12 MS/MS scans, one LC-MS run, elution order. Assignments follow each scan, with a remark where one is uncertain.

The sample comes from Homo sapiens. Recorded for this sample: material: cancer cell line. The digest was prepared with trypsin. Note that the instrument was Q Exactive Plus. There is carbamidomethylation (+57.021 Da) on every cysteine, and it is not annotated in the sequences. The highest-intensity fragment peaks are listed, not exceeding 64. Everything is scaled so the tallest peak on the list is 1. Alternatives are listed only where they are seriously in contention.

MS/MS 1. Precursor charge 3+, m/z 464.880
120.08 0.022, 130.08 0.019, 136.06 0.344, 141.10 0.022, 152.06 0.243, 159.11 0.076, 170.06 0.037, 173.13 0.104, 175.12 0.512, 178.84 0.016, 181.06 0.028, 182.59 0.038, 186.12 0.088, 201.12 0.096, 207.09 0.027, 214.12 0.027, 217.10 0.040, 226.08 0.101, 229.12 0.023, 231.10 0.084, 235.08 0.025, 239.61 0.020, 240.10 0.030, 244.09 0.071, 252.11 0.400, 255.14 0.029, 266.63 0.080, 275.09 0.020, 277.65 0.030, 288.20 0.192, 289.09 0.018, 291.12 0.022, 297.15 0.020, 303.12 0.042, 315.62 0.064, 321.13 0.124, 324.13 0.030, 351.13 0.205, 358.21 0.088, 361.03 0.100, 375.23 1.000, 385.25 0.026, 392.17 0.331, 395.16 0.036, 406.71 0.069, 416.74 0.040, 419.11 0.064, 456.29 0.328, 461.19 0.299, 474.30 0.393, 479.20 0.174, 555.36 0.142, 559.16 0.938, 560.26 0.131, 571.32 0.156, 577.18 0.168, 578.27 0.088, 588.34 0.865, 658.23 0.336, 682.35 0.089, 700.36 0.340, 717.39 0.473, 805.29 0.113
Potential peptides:
1. HNS[Phospho]ASVENVSLR | very high, 99%
Peak identities:
120.08 0.022 unknown, 130.08 0.019 unknown, 136.06 0.344 unknown, 141.10 0.022 unknown, 152.06 0.243 unknown, 159.11 0.076 unknown, 170.06 0.037 unknown, 173.13 0.104 internal SL-CO, 175.12 0.512 y1, 178.84 0.016 unknown, 181.06 0.028 unknown, 182.59 0.038 unknown, 186.12 0.088 internal NV-CO, 201.12 0.096 internal SL, 207.09 0.027 unknown, 214.12 0.027 internal NV, 217.10 0.040 unknown, 226.08 0.101 internal EN-H2O, 229.12 0.023 internal VE, 231.10 0.084 unknown, 235.08 0.025 b2-NH3, 239.61 0.020 unknown, 240.10 0.030 b5-H3PO4 2+, 244.09 0.071 internal EN, 252.11 0.400 b2, 255.14 0.029 unknown, 266.63 0.080 unknown, 275.09 0.020 unknown, 277.65 0.030 unknown, 288.20 0.192 y2, 289.09 0.018 b5 2+, 291.12 0.022 unknown, 297.15 0.020 unknown, 303.12 0.042 unknown, 315.62 0.064 unknown, 321.13 0.124 b3-H3PO4, 324.13 0.030 unknown, 351.13 0.205 unknown, 358.21 0.088 y3-NH3, 361.03 0.100 unknown, 375.23 1.000 y3, 385.25 0.026 unknown, 392.17 0.331 b4-H3PO4, 395.16 0.036 unknown, 406.71 0.069 unknown, 416.74 0.040 unknown, 419.11 0.064 b3, 456.29 0.328 y4-H2O, 461.19 0.299 unknown, 474.30 0.393 y4, 479.20 0.174 b5-H3PO4, 555.36 0.142 unknown, 559.16 0.938 b5-H2O, 560.26 0.131 unknown, 571.32 0.156 y5-NH3, 577.18 0.168 b5, 578.27 0.088 b6-H3PO4, 588.34 0.865 y5, 658.23 0.336 b6-H2O, 682.35 0.089 unknown, 700.36 0.340 y6-NH3, 717.39 0.473 y6, 805.29 0.113 b7

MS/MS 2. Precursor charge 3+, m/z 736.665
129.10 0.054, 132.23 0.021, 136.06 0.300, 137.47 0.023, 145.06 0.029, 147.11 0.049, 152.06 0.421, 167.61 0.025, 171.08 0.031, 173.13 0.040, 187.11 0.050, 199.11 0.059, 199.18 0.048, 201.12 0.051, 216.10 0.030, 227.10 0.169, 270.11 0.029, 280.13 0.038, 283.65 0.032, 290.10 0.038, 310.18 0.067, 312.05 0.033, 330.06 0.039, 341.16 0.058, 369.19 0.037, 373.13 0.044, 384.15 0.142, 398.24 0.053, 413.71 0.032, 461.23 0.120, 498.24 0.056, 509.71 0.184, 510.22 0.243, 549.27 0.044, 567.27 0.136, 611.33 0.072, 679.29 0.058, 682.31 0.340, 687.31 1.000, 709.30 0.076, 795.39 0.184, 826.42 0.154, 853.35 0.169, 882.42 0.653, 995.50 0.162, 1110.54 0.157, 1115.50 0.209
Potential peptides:
1. RTGS[Phospho]NISGASSDISLDEQYK | moderate, 70%
2. RT[Phospho]GSNISGASSDISLDEQYK | very low, 25%
Localization is not certain.
Peak identities (first sequence):
129.10 0.054 y1-H2O, 132.23 0.021 unknown, 136.06 0.300 unknown, 137.47 0.023 unknown, 145.06 0.029 internal SG, 147.11 0.049 y1, 152.06 0.421 unknown, 167.61 0.025 unknown, 171.08 0.031 unknown, 173.13 0.040 internal IS-CO, 187.11 0.050 unknown, 199.11 0.059 unknown, 199.18 0.048 unknown, 201.12 0.051 internal IS, 216.10 0.030 internal SGA, 227.10 0.169 unknown, 270.11 0.029 unknown, 280.13 0.038 unknown, 283.65 0.032 unknown, 290.10 0.038 b5-NH3 2+, 310.18 0.067 y2, 312.05 0.033 unknown, 330.06 0.039 unknown, 341.16 0.058 unknown, 369.19 0.037 unknown, 373.13 0.044 internal DEQ, 384.15 0.142 unknown, 398.24 0.053 unknown, 413.71 0.032 b9-H3PO4 2+, 461.23 0.120 unknown, 498.24 0.056 b5-H3PO4, 509.71 0.184 unknown, 510.22 0.243 unknown, 549.27 0.044 y4-H2O, 567.27 0.136 y4, 611.33 0.072 b6-H3PO4, 679.29 0.058 unknown, 682.31 0.340 y5, 687.31 1.000 unknown, 709.30 0.076 b6, 795.39 0.184 y6, 826.42 0.154 b9-H3PO4, 853.35 0.169 b8, 882.42 0.653 y7, 995.50 0.162 y8, 1110.54 0.157 y9, 1115.50 0.209 b12-H3PO4

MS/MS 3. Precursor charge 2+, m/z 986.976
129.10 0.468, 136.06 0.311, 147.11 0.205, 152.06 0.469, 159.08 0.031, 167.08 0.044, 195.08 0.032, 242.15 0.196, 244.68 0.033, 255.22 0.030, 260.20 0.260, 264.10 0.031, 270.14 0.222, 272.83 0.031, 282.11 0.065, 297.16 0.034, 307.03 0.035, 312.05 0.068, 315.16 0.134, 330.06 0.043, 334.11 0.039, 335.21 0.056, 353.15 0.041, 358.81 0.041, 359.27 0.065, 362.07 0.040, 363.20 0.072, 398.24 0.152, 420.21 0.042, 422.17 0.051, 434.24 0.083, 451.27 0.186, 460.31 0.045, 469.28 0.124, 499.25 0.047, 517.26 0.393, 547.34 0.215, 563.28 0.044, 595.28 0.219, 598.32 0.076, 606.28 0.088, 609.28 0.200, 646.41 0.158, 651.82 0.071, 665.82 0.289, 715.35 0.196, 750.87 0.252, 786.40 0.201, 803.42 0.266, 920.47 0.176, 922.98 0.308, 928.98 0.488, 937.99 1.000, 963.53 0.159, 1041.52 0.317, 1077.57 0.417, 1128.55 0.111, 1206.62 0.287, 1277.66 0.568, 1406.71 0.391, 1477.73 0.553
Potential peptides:
1. S[Phospho]SLKAEAENTSEVSTVLK | high, 90%
2. SS[Phospho]LKAEAENTSEVSTVLK | very low, 10%
Localization is not certain.
Peak identities (first sequence):
129.10 0.468 y1-H2O, 136.06 0.311 unknown, 147.11 0.205 y1, 152.06 0.469 unknown, 159.08 0.031 unknown, 167.08 0.044 unknown, 195.08 0.032 unknown, 242.15 0.196 unknown, 244.68 0.033 unknown, 255.22 0.030 unknown, 260.20 0.260 y2, 264.10 0.031 unknown, 270.14 0.222 b3-H3PO4, 272.83 0.031 unknown, 282.11 0.065 unknown, 297.16 0.034 unknown, 307.03 0.035 unknown, 312.05 0.068 unknown, 315.16 0.134 unknown, 330.06 0.043 unknown, 334.11 0.039 unknown, 335.21 0.056 unknown, 353.15 0.041 unknown, 358.81 0.041 unknown, 359.27 0.065 y3, 362.07 0.040 unknown, 363.20 0.072 unknown, 398.24 0.152 b4-H3PO4, 420.21 0.042 unknown, 422.17 0.051 unknown, 434.24 0.083 unknown, 451.27 0.186 unknown, 460.31 0.045 y4, 469.28 0.124 b5-H3PO4, 499.25 0.047 unknown, 517.26 0.393 unknown, 547.34 0.215 y5, 563.28 0.044 unknown, 595.28 0.219 unknown, 598.32 0.076 b6-H3PO4, 606.28 0.088 unknown, 609.28 0.200 unknown, 646.41 0.158 y6, 651.82 0.071 unknown, 665.82 0.289 unknown, 715.35 0.196 unknown, 750.87 0.252 unknown, 786.40 0.201 unknown, 803.42 0.266 y15 2+, 920.47 0.176 unknown, 922.98 0.308 unknown, 928.98 0.488 unknown, 937.99 1.000 p-H3PO4 2+, 963.53 0.159 y9, 1041.52 0.317 unknown, 1077.57 0.417 y10, 1128.55 0.111 unknown, 1206.62 0.287 y11, 1277.66 0.568 y12, 1406.71 0.391 y13, 1477.73 0.553 y14

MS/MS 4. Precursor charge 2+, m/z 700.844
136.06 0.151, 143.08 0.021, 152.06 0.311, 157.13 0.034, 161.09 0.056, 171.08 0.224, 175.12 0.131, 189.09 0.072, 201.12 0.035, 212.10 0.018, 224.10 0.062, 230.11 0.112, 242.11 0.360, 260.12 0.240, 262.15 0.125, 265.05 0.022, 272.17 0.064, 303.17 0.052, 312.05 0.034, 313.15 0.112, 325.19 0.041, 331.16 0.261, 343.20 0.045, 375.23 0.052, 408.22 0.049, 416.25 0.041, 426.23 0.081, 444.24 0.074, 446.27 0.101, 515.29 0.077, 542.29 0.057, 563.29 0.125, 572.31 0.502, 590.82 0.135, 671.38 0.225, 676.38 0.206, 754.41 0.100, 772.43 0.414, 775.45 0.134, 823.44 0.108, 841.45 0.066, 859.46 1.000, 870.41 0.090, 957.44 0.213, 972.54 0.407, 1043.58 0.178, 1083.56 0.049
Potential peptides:
1. TSAALSTVGS[Phospho]AISR | very high, 99%
Peak identities:
136.06 0.151 unknown, 143.08 0.021 internal AA, 152.06 0.311 unknown, 157.13 0.034 unknown, 161.09 0.056 a2, 171.08 0.224 b2-H2O, 175.12 0.131 y1, 189.09 0.072 b2, 201.12 0.035 internal LS, 212.10 0.018 internal SAA-H2O, 224.10 0.062 unknown, 230.11 0.112 internal SAA, 242.11 0.360 b3-H2O, 260.12 0.240 b3, 262.15 0.125 y2, 265.05 0.022 unknown, 272.17 0.064 unknown, 303.17 0.052 a4, 312.05 0.034 unknown, 313.15 0.112 b4-H2O, 325.19 0.041 unknown, 331.16 0.261 b4, 343.20 0.045 internal SAAL, 375.23 0.052 y3, 408.22 0.049 unknown, 416.25 0.041 a5, 426.23 0.081 b5-H2O, 444.24 0.074 b5, 446.27 0.101 y4, 515.29 0.077 y5-H3PO4, 542.29 0.057 unknown, 563.29 0.125 unknown, 572.31 0.502 y6-H3PO4, 590.82 0.135 unknown, 671.38 0.225 y7-H3PO4, 676.38 0.206 unknown, 754.41 0.100 unknown, 772.43 0.414 y8-H3PO4, 775.45 0.134 unknown, 823.44 0.108 unknown, 841.45 0.066 unknown, 859.46 1.000 y9-H3PO4, 870.41 0.090 y8, 957.44 0.213 y9, 972.54 0.407 y10-H3PO4, 1043.58 0.178 y11-H3PO4, 1083.56 0.049 unknown

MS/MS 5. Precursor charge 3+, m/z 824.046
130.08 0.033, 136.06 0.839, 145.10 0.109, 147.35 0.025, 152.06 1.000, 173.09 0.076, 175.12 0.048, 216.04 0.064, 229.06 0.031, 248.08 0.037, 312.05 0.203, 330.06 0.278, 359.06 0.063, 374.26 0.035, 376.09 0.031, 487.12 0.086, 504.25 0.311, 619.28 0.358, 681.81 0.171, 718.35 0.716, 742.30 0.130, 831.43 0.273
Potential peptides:
1. TATQTGHT[Phospho]LLEDYQIVDNSQR | very low, 30%
2. TAT[Phospho]QTGHTLLEDYQIVDNSQR | very low, 25%
3. TATQT[Phospho]GHTLLEDYQIVDNSQR | very low, 20%
4. TATQTGHTLLEDY[Phospho]QIVDNSQR | very low, 5%
Localization is not certain.
Peak identities (first sequence):
130.08 0.033 unknown, 136.06 0.839 unknown, 145.10 0.109 a2, 147.35 0.025 unknown, 152.06 1.000 unknown, 173.09 0.076 b2, 175.12 0.048 y1, 216.04 0.064 unknown, 229.06 0.031 unknown, 248.08 0.037 unknown, 312.05 0.203 unknown, 330.06 0.278 unknown, 359.06 0.063 unknown, 374.26 0.035 unknown, 376.09 0.031 unknown, 487.12 0.086 unknown, 504.25 0.311 y4, 619.28 0.358 y5, 681.81 0.171 unknown, 718.35 0.716 y6, 742.30 0.130 unknown, 831.43 0.273 y7

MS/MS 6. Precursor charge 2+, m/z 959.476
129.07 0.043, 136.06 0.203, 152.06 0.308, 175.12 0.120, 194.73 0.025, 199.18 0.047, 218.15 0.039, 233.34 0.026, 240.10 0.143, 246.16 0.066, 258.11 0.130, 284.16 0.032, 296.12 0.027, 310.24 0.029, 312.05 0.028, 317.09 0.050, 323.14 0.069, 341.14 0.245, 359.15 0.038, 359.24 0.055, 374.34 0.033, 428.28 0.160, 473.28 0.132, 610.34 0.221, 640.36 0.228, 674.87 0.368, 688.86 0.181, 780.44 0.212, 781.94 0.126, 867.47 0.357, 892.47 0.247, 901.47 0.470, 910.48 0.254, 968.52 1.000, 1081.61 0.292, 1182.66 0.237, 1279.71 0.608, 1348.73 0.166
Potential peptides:
1. EQTLS[Phospho]PTITSGLHNIAR | very high, 99%
Peak identities:
129.07 0.043 unknown, 136.06 0.203 unknown, 152.06 0.308 unknown, 175.12 0.120 y1, 194.73 0.025 unknown, 199.18 0.047 unknown, 218.15 0.039 unknown, 233.34 0.026 unknown, 240.10 0.143 b2-H2O, 246.16 0.066 y2, 258.11 0.130 b2, 284.16 0.032 unknown, 296.12 0.027 unknown, 310.24 0.029 unknown, 312.05 0.028 unknown, 317.09 0.050 unknown, 323.14 0.069 unknown, 341.14 0.245 b3-H2O, 359.15 0.038 b3, 359.24 0.055 y3, 374.34 0.033 unknown, 428.28 0.160 unknown, 473.28 0.132 y4, 610.34 0.221 y5, 640.36 0.228 y12 2+, 674.87 0.368 y13-H3PO4 2+, 688.86 0.181 unknown, 780.44 0.212 y7, 781.94 0.126 y15-H3PO4 2+, 867.47 0.357 y8, 892.47 0.247 unknown, 901.47 0.470 unknown, 910.48 0.254 p-H3PO4 2+, 968.52 1.000 y9, 1081.61 0.292 y10, 1182.66 0.237 y11, 1279.71 0.608 y12, 1348.73 0.166 y13-H3PO4

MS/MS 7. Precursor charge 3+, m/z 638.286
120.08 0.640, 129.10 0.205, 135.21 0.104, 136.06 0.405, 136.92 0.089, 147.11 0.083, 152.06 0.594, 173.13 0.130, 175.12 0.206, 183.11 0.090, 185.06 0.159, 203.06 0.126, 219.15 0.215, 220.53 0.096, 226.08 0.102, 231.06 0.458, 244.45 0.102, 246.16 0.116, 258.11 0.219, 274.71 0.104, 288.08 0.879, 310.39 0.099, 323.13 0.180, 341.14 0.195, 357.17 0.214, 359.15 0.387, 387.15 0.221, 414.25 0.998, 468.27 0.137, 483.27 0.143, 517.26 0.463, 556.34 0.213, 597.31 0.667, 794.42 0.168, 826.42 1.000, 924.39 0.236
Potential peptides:
1. DDGVFVQEVTQNS[Phospho]PAAR | very high, 99%
Peak identities:
120.08 0.640 immonium F, 129.10 0.205 unknown, 135.21 0.104 unknown, 136.06 0.405 unknown, 136.92 0.089 unknown, 147.11 0.083 unknown, 152.06 0.594 unknown, 173.13 0.130 unknown, 175.12 0.206 y1, 183.11 0.090 unknown, 185.06 0.159 unknown, 203.06 0.126 a2, 219.15 0.215 unknown, 220.53 0.096 unknown, 226.08 0.102 unknown, 231.06 0.458 b2, 244.45 0.102 unknown, 246.16 0.116 y2, 258.11 0.219 internal QE, 274.71 0.104 unknown, 288.08 0.879 b3, 310.39 0.099 unknown, 323.13 0.180 unknown, 341.14 0.195 unknown, 357.17 0.214 internal VQE, 359.15 0.387 a4, 387.15 0.221 b4, 414.25 0.998 y4, 468.27 0.137 unknown, 483.27 0.143 y5-H3PO4, 517.26 0.463 unknown, 556.34 0.213 unknown, 597.31 0.667 y6-H3PO4, 794.42 0.168 unknown, 826.42 1.000 y8-H3PO4, 924.39 0.236 y8

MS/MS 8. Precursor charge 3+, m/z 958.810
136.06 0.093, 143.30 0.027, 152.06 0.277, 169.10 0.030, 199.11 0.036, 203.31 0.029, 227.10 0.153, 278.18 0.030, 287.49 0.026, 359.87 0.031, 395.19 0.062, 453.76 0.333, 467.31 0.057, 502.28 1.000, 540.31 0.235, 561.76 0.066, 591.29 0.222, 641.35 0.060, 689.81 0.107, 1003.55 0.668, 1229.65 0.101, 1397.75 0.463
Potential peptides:
1. RKT[Phospho]VS[Phospho]FSAIEVVPAPEPPPATPPQAK | low, 40%
2. RKT[Phospho]VSFS[Phospho]AIEVVPAPEPPPATPPQAK | very low, 30%
3. RKTVS[Phospho]FS[Phospho]AIEVVPAPEPPPATPPQAK | very low, 20%
Localization is not certain.
Peak identities (first sequence):
136.06 0.093 unknown, 143.30 0.027 unknown, 152.06 0.277 unknown, 169.10 0.030 internal PA, 199.11 0.036 internal TP, 203.31 0.029 unknown, 227.10 0.153 internal PE, 278.18 0.030 unknown, 287.49 0.026 unknown, 359.87 0.031 unknown, 395.19 0.062 internal PAPE, 453.76 0.333 y9 2+, 467.31 0.057 b4-H3PO4, 502.28 1.000 y10 2+, 540.31 0.235 y5, 561.76 0.066 unknown, 591.29 0.222 b10-H3PO4 2+, 641.35 0.060 y6, 689.81 0.107 b11 2+, 1003.55 0.668 y10, 1229.65 0.101 y12, 1397.75 0.463 y14

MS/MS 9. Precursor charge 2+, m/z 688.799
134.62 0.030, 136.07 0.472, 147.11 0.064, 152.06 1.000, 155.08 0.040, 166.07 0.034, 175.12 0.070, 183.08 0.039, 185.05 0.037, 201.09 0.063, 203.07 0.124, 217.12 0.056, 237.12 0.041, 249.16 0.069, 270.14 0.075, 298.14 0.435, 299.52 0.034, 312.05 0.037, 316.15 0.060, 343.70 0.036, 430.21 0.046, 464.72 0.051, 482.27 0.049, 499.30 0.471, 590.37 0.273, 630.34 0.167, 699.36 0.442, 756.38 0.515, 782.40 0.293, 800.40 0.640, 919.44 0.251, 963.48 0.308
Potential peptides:
1. DSLYTS[Phospho]MPNLR | high, 95%
Peak identities:
134.62 0.030 unknown, 136.07 0.472 unknown, 147.11 0.064 unknown, 152.06 1.000 unknown, 155.08 0.040 unknown, 166.07 0.034 unknown, 175.12 0.070 y1, 183.08 0.039 unknown, 185.05 0.037 b2-H2O, 201.09 0.063 unknown, 203.07 0.124 b2, 217.12 0.056 unknown, 237.12 0.041 unknown, 249.16 0.069 unknown, 270.14 0.075 unknown, 298.14 0.435 b3-H2O, 299.52 0.034 unknown, 312.05 0.037 unknown, 316.15 0.060 b3, 343.70 0.036 unknown, 430.21 0.046 unknown, 464.72 0.051 unknown, 482.27 0.049 y4-NH3, 499.30 0.471 y4, 590.37 0.273 unknown, 630.34 0.167 y5, 699.36 0.442 y6-H3PO4, 756.38 0.515 unknown, 782.40 0.293 unknown, 800.40 0.640 y7-H3PO4, 919.44 0.251 unknown, 963.48 0.308 y8-H3PO4

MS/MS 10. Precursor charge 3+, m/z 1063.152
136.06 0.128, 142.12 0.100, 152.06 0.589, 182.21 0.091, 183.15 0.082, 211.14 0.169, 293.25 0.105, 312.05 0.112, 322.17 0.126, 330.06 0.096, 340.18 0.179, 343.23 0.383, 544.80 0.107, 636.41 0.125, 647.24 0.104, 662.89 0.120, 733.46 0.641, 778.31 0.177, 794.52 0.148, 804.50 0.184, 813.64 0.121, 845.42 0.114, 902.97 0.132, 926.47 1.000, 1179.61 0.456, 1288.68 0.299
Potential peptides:
1. CRQSVNVES[Phospho]ILGNSCDPEEEAPPPVPVK | very low, 30%
2. CRQS[Phospho]VNVESILGNSCDPEEEAPPPVPVK | very low, 15%
3. CRQSVNVESILGNS[Phospho]CDPEEEAPPPVPVK | very low, 15%
Localization is not certain.
Peak identities (first sequence):
136.06 0.128 unknown, 142.12 0.100 unknown, 152.06 0.589 unknown, 182.21 0.091 unknown, 183.15 0.082 unknown, 211.14 0.169 unknown, 293.25 0.105 unknown, 312.05 0.112 unknown, 322.17 0.126 unknown, 330.06 0.096 unknown, 340.18 0.179 unknown, 343.23 0.383 y3, 544.80 0.107 unknown, 636.41 0.125 y6, 647.24 0.104 unknown, 662.89 0.120 unknown, 733.46 0.641 y7, 778.31 0.177 unknown, 794.52 0.148 unknown, 804.50 0.184 y8, 813.64 0.121 unknown, 845.42 0.114 unknown, 902.97 0.132 unknown, 926.47 1.000 unknown, 1179.61 0.456 unknown, 1288.68 0.299 y12

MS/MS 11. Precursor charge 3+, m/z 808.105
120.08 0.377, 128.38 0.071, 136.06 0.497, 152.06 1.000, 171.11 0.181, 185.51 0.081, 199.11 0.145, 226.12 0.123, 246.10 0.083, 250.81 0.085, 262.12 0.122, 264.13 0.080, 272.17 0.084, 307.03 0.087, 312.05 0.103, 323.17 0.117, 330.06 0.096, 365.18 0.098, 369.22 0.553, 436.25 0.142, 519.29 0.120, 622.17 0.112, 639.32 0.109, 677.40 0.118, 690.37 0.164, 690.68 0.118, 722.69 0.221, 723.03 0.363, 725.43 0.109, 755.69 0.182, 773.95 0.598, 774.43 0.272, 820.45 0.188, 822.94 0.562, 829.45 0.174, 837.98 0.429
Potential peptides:
1. TPPGALLGAPPPLVPAPRPSS[Phospho]PPR | moderate, 75%
2. TPPGALLGAPPPLVPAPRPS[Phospho]SPPR | very low, 15%
Localization is not certain.
Peak identities (first sequence):
120.08 0.377 unknown, 128.38 0.071 unknown, 136.06 0.497 unknown, 152.06 1.000 unknown, 171.11 0.181 a2, 185.51 0.081 unknown, 199.11 0.145 b2, 226.12 0.123 internal PGA, 246.10 0.083 unknown, 250.81 0.085 unknown, 262.12 0.122 unknown, 264.13 0.080 unknown, 272.17 0.084 y2, 307.03 0.087 unknown, 312.05 0.103 unknown, 323.17 0.117 unknown, 330.06 0.096 unknown, 365.18 0.098 unknown, 369.22 0.553 y3, 436.25 0.142 internal PPGAL, 519.29 0.120 b6-H2O, 622.17 0.112 unknown, 639.32 0.109 unknown, 677.40 0.118 unknown, 690.37 0.164 unknown, 690.68 0.118 unknown, 722.69 0.221 unknown, 723.03 0.363 unknown, 725.43 0.109 y14-H3PO4 2+, 755.69 0.182 unknown, 773.95 0.598 y15-H3PO4 2+, 774.43 0.272 unknown, 820.45 0.188 unknown, 822.94 0.562 y15 2+, 829.45 0.174 unknown, 837.98 0.429 y17-H3PO4 2+

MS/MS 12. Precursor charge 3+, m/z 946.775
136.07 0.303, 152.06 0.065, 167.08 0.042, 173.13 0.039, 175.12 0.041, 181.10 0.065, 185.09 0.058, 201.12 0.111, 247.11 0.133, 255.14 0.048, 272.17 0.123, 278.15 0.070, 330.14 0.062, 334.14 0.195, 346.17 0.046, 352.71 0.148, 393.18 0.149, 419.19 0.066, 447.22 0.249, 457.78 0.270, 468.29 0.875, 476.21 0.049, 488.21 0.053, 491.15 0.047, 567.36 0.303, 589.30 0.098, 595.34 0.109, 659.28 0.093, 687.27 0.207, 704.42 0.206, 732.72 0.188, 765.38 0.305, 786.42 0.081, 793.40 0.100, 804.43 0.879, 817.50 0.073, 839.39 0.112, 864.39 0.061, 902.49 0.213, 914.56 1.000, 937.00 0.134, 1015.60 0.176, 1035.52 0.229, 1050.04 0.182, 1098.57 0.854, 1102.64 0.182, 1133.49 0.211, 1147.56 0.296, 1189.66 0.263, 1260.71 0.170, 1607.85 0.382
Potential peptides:
1. ISYT[Phospho]PPES[Phospho]PVPSYASSTPLHVPVPR | high, 90%
2. IS[Phospho]YTPPES[Phospho]PVPSYASSTPLHVPVPR | very low, 5%
Localization is not certain.
Peak identities (first sequence):
136.07 0.303 immonium Y, 152.06 0.065 unknown, 167.08 0.042 internal PS-H2O, 173.13 0.039 a2, 175.12 0.041 y1, 181.10 0.065 unknown, 185.09 0.058 internal PS, 201.12 0.111 b2, 247.11 0.133 unknown, 255.14 0.048 y2-NH3, 272.17 0.123 y2, 278.15 0.070 unknown, 330.14 0.062 unknown, 334.14 0.195 unknown, 346.17 0.046 b3-H2O, 352.71 0.148 y6 2+, 393.18 0.149 unknown, 419.19 0.066 internal PSYA, 447.22 0.249 b4-H3PO4, 457.78 0.270 y8 2+, 468.29 0.875 y4, 476.21 0.049 unknown, 488.21 0.053 unknown, 491.15 0.047 internal PPES[Phospho], 567.36 0.303 y5, 589.30 0.098 unknown, 595.34 0.109 y11 2+, 659.28 0.093 unknown, 687.27 0.207 internal PPES[Phospho]PV, 704.42 0.206 y6, 732.72 0.188 unknown, 765.38 0.305 unknown, 786.42 0.081 unknown, 793.40 0.100 unknown, 804.43 0.879 y15 2+, 817.50 0.073 y7, 839.39 0.112 unknown, 864.39 0.061 unknown, 902.49 0.213 y17 2+, 914.56 1.000 y8, 937.00 0.134 y18-H3PO4 2+, 1015.60 0.176 y9, 1035.52 0.229 unknown, 1050.04 0.182 y20-H3PO4 2+, 1098.57 0.854 y21-H3PO4 2+, 1102.64 0.182 y10, 1133.49 0.211 b10-H3PO4, 1147.56 0.296 y21 2+, 1189.66 0.263 y11, 1260.71 0.170 y12, 1607.85 0.382 y15